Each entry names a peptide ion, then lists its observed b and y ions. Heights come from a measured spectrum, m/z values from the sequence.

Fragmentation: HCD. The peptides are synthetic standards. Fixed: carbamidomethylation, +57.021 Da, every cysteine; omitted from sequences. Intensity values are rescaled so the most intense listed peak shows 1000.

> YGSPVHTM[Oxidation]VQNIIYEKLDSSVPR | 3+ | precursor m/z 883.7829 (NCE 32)
175.119/238 (y1+)
272.172/254 (y2+)
308.124/170 (b3+)
451.259/157 (y8++)
545.304/809 (y5+)
558.761/162 (b10++)
597.312/230 (y10++)
615.782/565 (b11++)
641.304/258 (b6+)
653.854/250 (y11++)
660.331/662 (y6+)
672.324/311 (b12++)
773.415/1000 (y7+)
901.510/445 (y8+)
988.456/177 (b9+)
1030.553/588 (y9+)
1116.514/128 (b10+)
1193.616/976 (y10+)
1230.557/171 (b11+)
1306.700/535 (y11+)
1343.641/146 (b12+)

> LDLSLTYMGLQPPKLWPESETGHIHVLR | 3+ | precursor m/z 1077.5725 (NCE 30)
175.119/163 (y1+)
229.118/174 (b2+)
288.203/59 (y2+)
342.202/111 (b3+)
429.234/113 (b4+)
524.330/115 (y4+)
574.812/57 (y10++)
637.414/55 (y5+)
687.860/134 (y12++)
774.473/36 (y6+)
780.900/65 (y13++)
806.429/45 (b7+)
831.495/39 (y7+)
932.542/99 (y8+)
937.470/33 (b8+)
950.015/38 (y16++)
998.542/1000 (y17++)
1061.585/66 (y9+)
1062.571/41 (y18++)
1147.624/165 (y20++)
1148.617/166 (y10+)
1213.144/89 (y21++)
1294.676/83 (y22++)
1332.687/32 (b12+)
1345.200/123 (y23++)
1374.712/648 (y12+)
1560.792/179 (y13+)
1673.876/44 (y14+)
1899.024/51 (y16+)
1996.076/41 (y17+)

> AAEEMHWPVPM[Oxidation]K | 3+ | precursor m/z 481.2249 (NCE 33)
143.081/310 (b2+)
147.113/120 (y1+)
196.104/5 (y3++)
272.124/23 (b3+)
294.148/95 (y2+)
391.201/1000 (y3+)
401.167/9 (b4+)
455.734/52 (y7++)
490.269/37 (y4+)
521.254/34 (y8++)
532.207/4 (b5+)
585.775/44 (y9++)
587.322/214 (y5+)
650.297/93 (y10++)
669.266/33 (b6+)
685.815/57 (y11++)
773.401/122 (y6+)
855.345/6 (b7+)
1041.501/6 (y8+)
1170.543/6 (y9+)

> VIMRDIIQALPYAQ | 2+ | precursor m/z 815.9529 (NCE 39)
147.076/1000 (y1+)
213.160/141 (b2+)
218.114/755 (y2+)
381.177/111 (y3+)
478.230/450 (y4+)
500.301/77 (b4+)
591.314/89 (y5+)
615.328/211 (b5+)
728.412/193 (b6+)
841.496/289 (b7+)
969.555/425 (b8+)
1040.592/839 (b9+)
1153.676/519 (b10+)
1413.792/74 (b12+)

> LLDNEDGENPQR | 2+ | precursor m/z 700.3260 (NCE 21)
227.175/54 (b2+)
303.178/5 (y2+)
342.202/26 (b3+)
400.230/95 (y3+)
456.245/11 (b4+)
472.707/1 (y8++)
514.273/56 (y4+)
529.729/4 (y9++)
585.288/29 (b5+)
587.242/34 (y10++)
643.316/10 (y5+)
643.784/28 (y11++)
700.315/1000 (b6+)
700.337/1000 (y6+)
757.336/2 (b7+)
815.364/73 (y7+)
886.379/13 (b8+)
944.407/22 (y8+)
1000.422/23 (b9+)
1058.450/27 (y9+)
1097.475/2 (b10+)
1173.477/87 (y10+)
1225.533/7 (b11+)
1286.561/3 (y11+)

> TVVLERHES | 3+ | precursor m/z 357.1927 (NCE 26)
106.050/24 (y1+)
201.123/149 (b2+)
235.092/23 (y2+)
264.630/11 (y4++)
300.192/8 (b3+)
329.151/22 (y5++)
372.151/25 (y3+)
385.693/343 (y6++)
418.243/15 (b7++)
435.227/1000 (y7++)
484.762/183 (y8++)
528.253/90 (y4+)
657.295/513 (y5+)
698.420/5 (b6+)
770.379/604 (y6+)
869.448/48 (y7+)

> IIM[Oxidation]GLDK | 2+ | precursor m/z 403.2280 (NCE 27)
147.113/57 (y1+)
227.175/184 (b2+)
262.140/114 (y2+)
346.686/141 (y6++)
374.211/38 (b3+)
375.224/32 (y3+)
431.232/27 (b4+)
432.245/241 (y4+)
579.281/1000 (y5+)
659.343/3 (b6+)
692.365/511 (y6+)

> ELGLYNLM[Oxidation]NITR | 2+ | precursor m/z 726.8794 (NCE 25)
175.119/102 (y1+)
243.134/151 (b2+)
276.167/260 (y2+)
300.155/308 (b3+)
382.210/6 (y6++)
389.251/59 (y3+)
413.239/188 (b4+)
439.232/11 (y7++)
503.294/203 (y4+)
520.763/229 (y8++)
576.303/77 (b5+)
577.305/82 (y9++)
605.816/198 (y10++)
650.329/367 (y5+)
662.358/77 (y11++)
690.346/30 (b6+)
763.413/310 (y6+)
803.430/27 (b7+)
877.456/809 (y7+)
950.465/14 (b8+)
1040.519/1000 (y8+)
1064.508/10 (b9+)
1153.603/66 (y9+)
1177.592/19 (b10+)
1210.625/348 (y10+)
1278.640/7 (b11+)

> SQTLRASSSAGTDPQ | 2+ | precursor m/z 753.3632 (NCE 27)
147.076/57 (y1+)
216.098/28 (b2+)
244.129/1000 (y2+)
317.146/10 (b3+)
359.156/126 (y3+)
430.230/2 (b4+)
459.736/1 (b9++)
460.204/9 (y4+)
495.254/5 (b10++)
517.225/32 (y5+)
523.765/3 (b11++)
574.289/5 (b12++)
586.331/23 (b5+)
588.262/18 (y6+)
631.802/21 (b13++)
645.818/3 (y13++)
657.368/16 (b6+)
675.294/11 (y7+)
680.329/12 (b14++)
762.326/9 (y8+)
831.432/27 (b8+)
849.358/3 (y9+)
918.464/35 (b9+)
920.396/4 (y10+)
989.501/81 (b10+)
1046.522/29 (b11+)
1076.497/10 (y11+)
1147.570/94 (b12+)
1189.581/5 (y12+)
1262.597/561 (b13+)
1290.628/14 (y13+)
1359.650/2 (b14+)

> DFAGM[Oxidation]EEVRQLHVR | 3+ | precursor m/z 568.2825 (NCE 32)
175.119/76 (y1+)
263.103/256 (b2+)
334.140/33 (b3+)
404.749/10 (y6++)
411.246/12 (y3+)
454.283/74 (y7++)
518.804/55 (y8++)
583.325/110 (y9++)
652.389/14 (y5+)
656.843/75 (y10++)
685.354/584 (y11++)
720.872/1000 (y12++)

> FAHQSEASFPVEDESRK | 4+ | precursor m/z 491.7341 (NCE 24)
147.113/37 (y1+)
260.148/12 (y4++)
286.135/21 (b5++)
317.661/12 (y5++)
320.498/121 (y8+++)
350.656/75 (b6++)
356.172/15 (b3+)
369.521/70 (y9+++)
382.183/12 (y6++)
386.175/68 (b7++)
422.210/30 (y11+++)
429.691/25 (b8++)
431.717/25 (y7++)
465.225/16 (y12+++)
480.243/1000 (y8++)
484.230/31 (b4+)
503.225/18 (b9++)
519.289/18 (y4+)
553.777/173 (y9++)
571.262/27 (b5+)
582.608/46 (y15+++)
597.293/269 (y10++)
606.287/71 (y16+++)
632.812/245 (y11++)
634.315/46 (y5+)
697.333/26 (y12++)
700.305/70 (b6+)
740.849/12 (y13++)
763.358/78 (y6+)
771.342/50 (b7+)
858.374/96 (b8+)
862.427/26 (y7+)
959.479/37 (y8+)
1005.442/20 (b9+)

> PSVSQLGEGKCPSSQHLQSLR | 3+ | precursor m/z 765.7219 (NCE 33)
175.119/204 (y1+)
185.092/456 (b2+)
284.160/157 (b3+)
371.193/118 (b4+)
375.235/154 (y3+)
377.222/65 (y6++)
499.251/105 (b5+)
503.294/221 (y4+)
528.283/41 (y9++)
576.810/117 (y10++)
612.335/80 (b6+)
616.378/292 (y5+)
656.825/143 (y11++)
749.383/252 (y13++)
753.437/297 (y6+)
798.399/54 (b8+)
842.415/296 (y15++)
881.495/123 (y7+)
898.957/225 (y16++)
962.987/53 (y17++)
968.527/157 (y8+)
983.516/39 (b10+)
1006.503/208 (y18++)
1055.559/116 (y9+)
1056.037/55 (y19++)
1099.553/113 (y20++)
1152.612/1000 (y10+)
1312.643/319 (y11+)
1497.759/39 (y13+)
1683.823/46 (y15+)

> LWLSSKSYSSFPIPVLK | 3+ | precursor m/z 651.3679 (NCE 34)
147.113/131 (y1+)
260.197/223 (y2+)
300.171/530 (b2+)
333.731/91 (y6++)
359.265/28 (y3+)
407.265/84 (y7++)
413.255/31 (b3+)
456.318/1000 (y4+)
500.287/15 (b4+)
569.402/49 (y5+)
570.290/9 (b10++)
587.319/10 (b5+)
666.455/562 (y6+)
683.392/61 (y12++)
715.414/10 (b6+)
726.909/35 (y13++)
770.424/91 (y14++)
802.446/18 (b7+)
813.523/85 (y7+)
826.967/170 (y15++)
900.555/65 (y8+)
920.006/29 (y16++)
965.509/15 (b8+)
1052.541/12 (b9+)
1139.573/30 (b10+)
1150.651/112 (y10+)
1237.683/167 (y11+)
1286.642/11 (b11+)
1365.778/9 (y12+)
1452.810/10 (y13+)